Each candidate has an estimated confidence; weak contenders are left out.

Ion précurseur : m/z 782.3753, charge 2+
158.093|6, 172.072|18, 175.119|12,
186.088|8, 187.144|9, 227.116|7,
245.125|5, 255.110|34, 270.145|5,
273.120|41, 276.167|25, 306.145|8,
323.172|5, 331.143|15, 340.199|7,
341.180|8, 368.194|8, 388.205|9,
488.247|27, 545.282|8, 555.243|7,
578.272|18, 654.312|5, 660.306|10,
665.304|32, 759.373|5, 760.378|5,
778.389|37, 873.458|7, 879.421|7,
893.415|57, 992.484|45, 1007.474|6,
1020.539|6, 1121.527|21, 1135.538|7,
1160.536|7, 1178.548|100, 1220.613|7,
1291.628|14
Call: GNTLGEVDLSGNMTR
Chance of being right: 99%
Also possible: n/a
Precursor error: +0.1 ppm
Share of listed intensity explained: 74%
Organism: Sordaria macrospora
Neutral mass: 1562.736 Da
Order taken from the database: G1-N2, G11-M13
Labelled peaks: y1-NH3 158.093, b2 172.072, y1 175.119, a3 245.125, b3-H2O 255.110, b3 273.120, y2 276.167, b4-H2O 368.194, b6-NH3 555.243, y5 578.272, b7-NH3 654.312, y6 665.304, y7-H2O 760.378, y7 778.389, y8 893.415, y9 992.484, y10 1121.527, y11-H2O 1160.536, y11 1178.548, y12 1291.628

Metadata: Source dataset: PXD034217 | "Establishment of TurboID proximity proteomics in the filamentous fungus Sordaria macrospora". Sampled organism(s): Sordaria macrospora. Sample conditions: material: mycelium; medium: Sordaria Westergaard's medium with 50 nM biotin and 40 mg/L arginine; time: 4 days growth; treatment: biotin boost 10 µM, 30 min; extract: biotin affinity purification (Strep-Tactin). Proteins were subjected to digestion with trypsin. Spectra from Q Exactive HF. Peaks come from MaxQuant's processed lists, in which most multiply charged fragments are given as 1+.